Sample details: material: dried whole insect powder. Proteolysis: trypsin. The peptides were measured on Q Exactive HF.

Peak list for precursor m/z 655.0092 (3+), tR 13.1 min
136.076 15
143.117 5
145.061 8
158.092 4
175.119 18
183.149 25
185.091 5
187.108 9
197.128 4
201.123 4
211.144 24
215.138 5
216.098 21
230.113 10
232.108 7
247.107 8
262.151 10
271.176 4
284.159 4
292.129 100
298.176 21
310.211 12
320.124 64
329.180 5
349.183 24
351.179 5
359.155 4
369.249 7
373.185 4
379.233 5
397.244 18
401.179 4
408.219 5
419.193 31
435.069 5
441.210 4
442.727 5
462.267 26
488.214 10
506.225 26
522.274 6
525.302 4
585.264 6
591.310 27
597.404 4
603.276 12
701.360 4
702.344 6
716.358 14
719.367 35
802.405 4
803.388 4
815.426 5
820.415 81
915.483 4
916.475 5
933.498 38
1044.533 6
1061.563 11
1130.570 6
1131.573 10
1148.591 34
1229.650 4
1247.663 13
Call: [Carbamidomethyl]-DFVSPIVSQLTQELSSR (confidence 0.65); alternatively none of these (confidence 0.35)
Observed mass: 1962.006 Da
Assignments: 175.119 [y1] | 262.151 [y2] | 349.183 [y3] | 462.267 [y4] | 591.310 [y5] | 719.367 [y6] | 820.415 [y7] | 933.498 [y8] | 1061.563 [y9] | 1148.591 [y10] | 1247.663 [y11] | 320.124 [b2] | 419.193 [b3] | 506.225 [b4] | 603.276 [b5] | 716.358 [b6] | 815.426 [b7] | 158.092 [y1-NH3] | 701.360 [y6-H2O] | 702.344 [y6-NH3] | 351.179 [y6-H2O^2] | 802.405 [y7-H2O] | 803.388 [y7-NH3] | 915.483 [y8-H2O] | 916.475 [y8-NH3] | 1044.533 [y9-NH3] | 522.274 [y9-H2O^2] | 1130.570 [y10-H2O] | 1131.573 [y10-NH3] | 1229.650 [y11-H2O] | 401.179 [b3-H2O] | 488.214 [b4-H2O] | 585.264 [b5-H2O] | 145.061 [a1] | 292.129 [a2] | 183.149 [int. PI-CO] | 185.091 [int. SP] | 187.108 [int. VS] | 197.128 [int. LT-H2O] | 201.123 [int. LS] | 211.144 [int. PI] | 215.138 [int. LT] | 216.098 [int. SQ] | 230.113 [int. TQ] | 284.159 [int. VSP] | 298.176 [int. SPI] | 310.211 [int. PIV] | 329.180 [int. SQL] | 359.155 [int. TQE] | 397.244 [int. VSPI] | 525.302 [int. PIVSQ]